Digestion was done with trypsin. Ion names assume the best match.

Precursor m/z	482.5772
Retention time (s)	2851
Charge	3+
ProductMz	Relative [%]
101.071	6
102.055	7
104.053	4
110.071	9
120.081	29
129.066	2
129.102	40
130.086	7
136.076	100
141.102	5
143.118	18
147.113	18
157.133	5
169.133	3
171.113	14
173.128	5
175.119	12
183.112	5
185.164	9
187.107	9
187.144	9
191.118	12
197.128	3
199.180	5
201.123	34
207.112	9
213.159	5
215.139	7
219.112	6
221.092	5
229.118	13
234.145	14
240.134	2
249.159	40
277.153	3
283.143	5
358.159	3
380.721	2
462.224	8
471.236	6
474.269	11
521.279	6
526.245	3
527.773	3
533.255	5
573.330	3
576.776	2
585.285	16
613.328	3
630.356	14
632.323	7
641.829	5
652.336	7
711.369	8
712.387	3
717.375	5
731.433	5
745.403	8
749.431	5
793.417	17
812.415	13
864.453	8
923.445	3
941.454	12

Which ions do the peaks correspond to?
{"147.11": "y1", "234.15": "y2", "526.25": "y4", "711.37": "y6", "812.42": "y7", "941.45": "y8", "471.24": "y8^2+", "527.77": "y9^2+", "585.29": "y10^2+", "641.83": "y11^2+", "277.15": "b2", "129.10": "y1-H2O", "130.09": "y1-NH3", "923.45": "y8-H2O", "462.22": "y8-H2O^2+", "576.78": "y10-NH3^2+", "249.16": "a2", "358.16": "internal DIE", "102.06": "immonium E", "136.08": "immonium Y"}

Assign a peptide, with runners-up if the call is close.
YIDIETGKYESK
Chance of being right: 0.99

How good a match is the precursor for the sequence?
Calculation gives m/z 482.5768, hence an error of +0.8 ppm.